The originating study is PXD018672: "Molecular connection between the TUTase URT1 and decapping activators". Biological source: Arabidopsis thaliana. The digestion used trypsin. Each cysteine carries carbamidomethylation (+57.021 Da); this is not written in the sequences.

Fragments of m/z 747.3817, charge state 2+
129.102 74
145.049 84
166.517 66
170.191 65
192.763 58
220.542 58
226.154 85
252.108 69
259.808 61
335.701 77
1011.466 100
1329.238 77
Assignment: KPTGVSTTANSSTSR
Confidence in the match: about even, 60%
Alternatives: something else (about even, 40%)
Neutral mass: 1492.749 Da
Fragment annotation:
1011.466  y10+
226.154  b2+